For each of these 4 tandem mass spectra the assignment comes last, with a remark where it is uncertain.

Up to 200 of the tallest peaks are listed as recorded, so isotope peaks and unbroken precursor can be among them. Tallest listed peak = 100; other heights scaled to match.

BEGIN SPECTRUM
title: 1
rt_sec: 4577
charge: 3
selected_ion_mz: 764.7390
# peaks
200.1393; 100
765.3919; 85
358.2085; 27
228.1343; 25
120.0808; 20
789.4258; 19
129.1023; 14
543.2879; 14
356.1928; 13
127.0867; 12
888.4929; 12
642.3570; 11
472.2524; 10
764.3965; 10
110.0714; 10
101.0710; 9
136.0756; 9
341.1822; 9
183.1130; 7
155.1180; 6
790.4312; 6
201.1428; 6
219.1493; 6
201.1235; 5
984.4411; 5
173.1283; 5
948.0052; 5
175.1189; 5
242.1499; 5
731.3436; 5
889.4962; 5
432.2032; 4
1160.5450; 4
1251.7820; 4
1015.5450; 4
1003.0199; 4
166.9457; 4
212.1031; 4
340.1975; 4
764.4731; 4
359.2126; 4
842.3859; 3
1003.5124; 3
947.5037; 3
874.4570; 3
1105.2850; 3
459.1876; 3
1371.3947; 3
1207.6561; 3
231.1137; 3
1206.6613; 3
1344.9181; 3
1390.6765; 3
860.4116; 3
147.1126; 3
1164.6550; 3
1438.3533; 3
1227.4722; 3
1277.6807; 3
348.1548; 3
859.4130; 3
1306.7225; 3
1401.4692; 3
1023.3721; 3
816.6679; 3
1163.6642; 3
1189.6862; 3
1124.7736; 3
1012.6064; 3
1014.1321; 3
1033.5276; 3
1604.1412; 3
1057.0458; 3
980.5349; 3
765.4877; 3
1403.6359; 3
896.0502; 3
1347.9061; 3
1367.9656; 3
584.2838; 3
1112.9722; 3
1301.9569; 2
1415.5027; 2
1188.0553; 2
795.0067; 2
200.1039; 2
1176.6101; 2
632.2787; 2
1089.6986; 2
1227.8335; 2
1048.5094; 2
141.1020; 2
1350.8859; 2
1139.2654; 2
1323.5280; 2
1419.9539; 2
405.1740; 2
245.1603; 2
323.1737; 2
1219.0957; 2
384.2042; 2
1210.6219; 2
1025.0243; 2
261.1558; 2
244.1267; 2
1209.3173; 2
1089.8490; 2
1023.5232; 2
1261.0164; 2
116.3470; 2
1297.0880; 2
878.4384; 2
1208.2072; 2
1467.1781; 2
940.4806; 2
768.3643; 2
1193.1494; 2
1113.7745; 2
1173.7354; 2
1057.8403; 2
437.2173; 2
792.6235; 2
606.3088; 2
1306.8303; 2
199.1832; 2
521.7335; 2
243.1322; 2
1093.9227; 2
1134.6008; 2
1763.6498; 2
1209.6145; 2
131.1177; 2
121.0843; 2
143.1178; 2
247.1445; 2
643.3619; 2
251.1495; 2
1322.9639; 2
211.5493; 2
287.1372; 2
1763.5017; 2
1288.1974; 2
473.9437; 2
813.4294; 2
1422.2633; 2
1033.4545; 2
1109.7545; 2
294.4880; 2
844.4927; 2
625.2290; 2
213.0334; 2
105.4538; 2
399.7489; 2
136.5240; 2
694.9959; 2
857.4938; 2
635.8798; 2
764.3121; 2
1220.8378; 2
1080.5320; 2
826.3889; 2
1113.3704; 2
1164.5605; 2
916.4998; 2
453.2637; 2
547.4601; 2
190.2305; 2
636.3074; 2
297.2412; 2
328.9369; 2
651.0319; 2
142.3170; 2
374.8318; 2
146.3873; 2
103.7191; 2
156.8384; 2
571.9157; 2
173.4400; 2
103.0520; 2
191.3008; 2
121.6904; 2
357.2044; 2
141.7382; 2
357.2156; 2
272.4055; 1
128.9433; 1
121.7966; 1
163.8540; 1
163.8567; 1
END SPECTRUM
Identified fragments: 101.07 Imm-Q; 110.07 Imm-H; 120.08 Imm-F; 121.08 Imm-F 13C; 129.10 y1-18; 147.11 y1; 244.13 y2-17; 261.16 y2; 340.20 y3-18; 341.18 y3-17; 348.15 internal FEA; 358.21 y3; 359.21 y3 13C; 384.20 internal FHV; 405.17 internal QFE; 472.25 y4; 543.29 y5; 642.36 y6; 643.36 y6 13C; 789.43 y7; 790.43 y7 13C; 888.49 y8; 889.50 y8 13C; 947.50 y16^2+; 948.01 y16^2+ 13C; 1003.02 y17-17^2+; 1163.66 y10
Peptide call: (+43.01)-NIQFEAFHVFKVFVANPNK
Reliability: 0.60
Not ruled out: NIQFEAFHVFK(+43.01)VFVANPNK (prob. 0.35)
The peaks do not settle the modification site.
Protein's organism: Homo sapiens

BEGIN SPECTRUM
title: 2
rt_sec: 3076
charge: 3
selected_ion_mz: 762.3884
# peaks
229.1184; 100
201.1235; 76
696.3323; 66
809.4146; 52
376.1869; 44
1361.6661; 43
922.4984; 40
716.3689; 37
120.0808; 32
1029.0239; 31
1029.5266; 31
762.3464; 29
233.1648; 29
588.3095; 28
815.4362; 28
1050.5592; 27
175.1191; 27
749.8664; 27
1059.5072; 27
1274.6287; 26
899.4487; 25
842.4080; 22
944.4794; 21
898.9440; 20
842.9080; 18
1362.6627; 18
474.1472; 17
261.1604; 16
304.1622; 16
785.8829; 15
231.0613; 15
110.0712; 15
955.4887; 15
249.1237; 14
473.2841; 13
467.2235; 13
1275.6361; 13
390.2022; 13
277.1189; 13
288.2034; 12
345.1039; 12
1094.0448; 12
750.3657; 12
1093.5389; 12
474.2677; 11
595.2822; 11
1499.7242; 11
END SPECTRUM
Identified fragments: 110.07 Imm-H; 120.08 Imm-F; 175.12 y1; 201.12 a2; 229.12 b2; 233.16 internal FL-28; 249.12 internal EF-28; 261.16 internal FL; 277.12 internal EF; 304.16 y2; 376.19 b3; 390.20 internal EFL; 474.27 y4; 588.31 y5; 716.37 y6; 749.87 y13^2+; 750.37 y13^2+ 13C; 815.44 y7; 842.41 y15^2+; 842.91 y15^2+ 13C; 898.94 y16^2+; 899.45 y16^2+ 13C; 944.48 y8; 955.49 y17^2+; 1029.02 y18^2+; 1029.53 y18^2+ 13C; 1059.51 y9; 1093.54 y19^2+; 1094.04 y19^2+ 13C; 1274.63 y11; 1275.64 y11 13C; 1361.67 y12; 1362.66 y12 13C
Peptide call: VEFLLNAHSSKDEVQNAVQ(+0.98)R
Reliability: 0.85
Not ruled out: VEFLLNAHSSKDEVQN(+0.98)AVQR (prob. 0.10)
The peaks do not settle the modification site.
Modified residues: deamidation on Q19 | Protein's organism: Homo sapiens

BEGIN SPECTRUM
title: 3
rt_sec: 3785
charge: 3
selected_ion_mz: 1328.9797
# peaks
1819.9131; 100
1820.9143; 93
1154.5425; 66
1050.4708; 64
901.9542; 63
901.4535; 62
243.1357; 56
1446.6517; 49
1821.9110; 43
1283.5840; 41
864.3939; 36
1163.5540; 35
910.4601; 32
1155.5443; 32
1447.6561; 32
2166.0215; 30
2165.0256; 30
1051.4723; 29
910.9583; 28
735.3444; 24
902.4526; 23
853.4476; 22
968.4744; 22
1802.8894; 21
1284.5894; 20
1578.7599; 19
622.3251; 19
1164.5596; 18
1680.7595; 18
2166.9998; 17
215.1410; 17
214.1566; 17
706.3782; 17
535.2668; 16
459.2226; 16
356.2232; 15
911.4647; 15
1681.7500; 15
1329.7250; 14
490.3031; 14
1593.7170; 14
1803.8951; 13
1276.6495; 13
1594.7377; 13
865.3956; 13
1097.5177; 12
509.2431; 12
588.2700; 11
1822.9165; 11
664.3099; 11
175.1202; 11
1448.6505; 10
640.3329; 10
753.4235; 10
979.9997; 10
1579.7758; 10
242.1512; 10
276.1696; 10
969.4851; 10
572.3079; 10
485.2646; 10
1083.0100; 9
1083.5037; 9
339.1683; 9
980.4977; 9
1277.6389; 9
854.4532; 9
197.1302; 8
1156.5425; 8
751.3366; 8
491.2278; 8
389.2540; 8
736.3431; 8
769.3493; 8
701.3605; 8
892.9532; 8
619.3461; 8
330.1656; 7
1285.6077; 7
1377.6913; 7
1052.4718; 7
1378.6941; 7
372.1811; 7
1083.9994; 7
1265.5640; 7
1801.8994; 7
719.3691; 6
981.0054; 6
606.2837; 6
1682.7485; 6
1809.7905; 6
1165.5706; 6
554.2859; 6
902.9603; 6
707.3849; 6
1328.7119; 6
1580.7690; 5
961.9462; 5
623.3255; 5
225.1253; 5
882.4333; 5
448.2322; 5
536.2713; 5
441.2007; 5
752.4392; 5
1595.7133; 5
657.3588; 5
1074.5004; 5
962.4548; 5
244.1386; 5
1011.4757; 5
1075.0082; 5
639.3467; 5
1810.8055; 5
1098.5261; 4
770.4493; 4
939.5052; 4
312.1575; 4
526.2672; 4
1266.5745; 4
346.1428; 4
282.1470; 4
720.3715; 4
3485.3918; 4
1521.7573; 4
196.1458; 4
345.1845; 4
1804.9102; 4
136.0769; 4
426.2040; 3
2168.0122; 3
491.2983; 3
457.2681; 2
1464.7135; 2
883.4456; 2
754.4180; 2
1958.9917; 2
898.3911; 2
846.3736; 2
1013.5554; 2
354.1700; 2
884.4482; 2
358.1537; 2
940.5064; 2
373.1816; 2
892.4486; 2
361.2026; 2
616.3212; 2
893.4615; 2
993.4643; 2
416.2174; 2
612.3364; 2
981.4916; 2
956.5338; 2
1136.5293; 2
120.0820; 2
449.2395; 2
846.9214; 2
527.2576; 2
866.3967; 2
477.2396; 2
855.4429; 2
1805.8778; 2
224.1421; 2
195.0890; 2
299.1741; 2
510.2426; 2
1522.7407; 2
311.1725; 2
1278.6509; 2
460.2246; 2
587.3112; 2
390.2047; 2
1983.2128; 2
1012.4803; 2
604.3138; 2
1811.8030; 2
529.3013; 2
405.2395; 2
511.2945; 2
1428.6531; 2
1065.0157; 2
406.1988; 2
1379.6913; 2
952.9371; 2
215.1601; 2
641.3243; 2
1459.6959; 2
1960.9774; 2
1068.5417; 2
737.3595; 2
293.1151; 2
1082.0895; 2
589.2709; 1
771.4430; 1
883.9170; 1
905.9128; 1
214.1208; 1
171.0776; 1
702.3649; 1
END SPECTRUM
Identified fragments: 120.08 Imm-F; 136.08 Imm-Y; 175.12 y1; 276.17 y2; 330.17 a3; 354.17 internal EIE-18; 356.22 internal IEI; 372.18 internal EIE; 373.18 internal EIE 13C; 389.25 y3; 416.22 internal LSSQ; 477.24 internal IESF; 485.26 internal IEIE; 490.30 y4; 619.35 y5; 706.38 y6; 707.38 y6 13C; 853.45 y7; 854.45 y7 13C; 952.94 y16-18^2+; 961.95 y16^2+; 962.45 y16^2+ 13C; 968.47 y8; 969.49 y8 13C; 1074.50 y18-17^2+; 1075.01 y18-17^2+ 13C; 1083.01 y18^2+; 1083.50 y18^2+ 13C; 1084.00 y18^2+ 13C2; 1097.52 y9; 1098.53 y9 13C; 1136.53 y10-18; 1154.54 y10; 1155.54 y10 13C; 1156.54 y10 13C2; 1265.56 y11-18; 1266.57 y11-18 13C; 1283.58 y11; 1284.59 y11 13C; 1428.65 y12-18; 1446.65 y12; 1447.66 y12 13C; 1448.65 y12 13C2; 1593.72 y13; 1680.76 y14; 1681.75 y14 13C; 1682.75 y14 13C2; 1809.79 y15; 1810.81 y15 13C; 1811.80 y15 13C2; 2165.03 y18; 2166.02 y18 13C
Peptide call: EVEKAKRALSSQHQARIEIESFYEGEDFSETLTR as its M+1 isotope
Reliability: 0.60
Not ruled out: EVEKAKRALSSQHQ(+0.98)ARIEIESFYEGEDFSETLTR (prob. 0.15); EVEKAKRALSSQ(+0.98)HQARIEIESFYEGEDFSETLTR (prob. 0.10)
Protein's organism: Homo sapiens

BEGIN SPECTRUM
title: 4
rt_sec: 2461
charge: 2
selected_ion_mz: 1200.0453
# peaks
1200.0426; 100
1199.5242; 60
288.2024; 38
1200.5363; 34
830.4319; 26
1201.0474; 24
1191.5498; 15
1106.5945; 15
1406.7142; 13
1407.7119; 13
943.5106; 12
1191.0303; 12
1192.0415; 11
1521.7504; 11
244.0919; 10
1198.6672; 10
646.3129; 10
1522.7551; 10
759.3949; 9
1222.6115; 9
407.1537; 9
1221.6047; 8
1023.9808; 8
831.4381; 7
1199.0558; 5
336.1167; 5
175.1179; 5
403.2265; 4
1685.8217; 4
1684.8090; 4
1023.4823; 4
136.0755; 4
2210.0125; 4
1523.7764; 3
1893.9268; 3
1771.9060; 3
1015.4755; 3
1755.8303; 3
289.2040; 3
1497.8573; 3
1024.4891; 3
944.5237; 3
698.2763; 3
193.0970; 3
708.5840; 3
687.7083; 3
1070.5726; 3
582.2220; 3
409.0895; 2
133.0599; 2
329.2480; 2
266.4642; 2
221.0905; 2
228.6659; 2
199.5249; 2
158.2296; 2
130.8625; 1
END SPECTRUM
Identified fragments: 136.08 Imm-Y; 175.12 y1; 244.09 internal DQ; 288.20 y2; 289.20 y2 13C; 336.12 internal YDG; 403.23 y3; 407.15 internal DQY; 646.31 y5; 759.39 y6; 830.43 y7; 831.44 y7 13C; 943.51 y8; 1015.48 y17-17^2+; 1023.98 y17^2+; 1024.49 y17^2+ 13C; 1106.59 y9; 1191.03 p-18^2+; 1191.55 p-17^2+; 1192.04 p-17^2+ 13C; 1200.04 p^2+; 1200.54 p^2+ 13C; 1201.05 p^2+ 13C2; 1221.60 y10; 1222.61 y10 13C; 1406.71 y12; 1407.71 y12 13C; 1521.75 y13; 1522.76 y13 13C; 1684.81 y14; 1685.82 y14 13C; 1755.83 y15
Peptide call: (+43.01)-GHDQYAYDGKDYIALNEDLR
Reliability: 0.99
Not ruled out: none
Modified residues: carbamylation on the N-terminus | Protein's organism: Homo sapiens

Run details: The biological source of the sample is Homo sapiens. The sample was digested using trypsin. MS/MS fragmentation: HCD.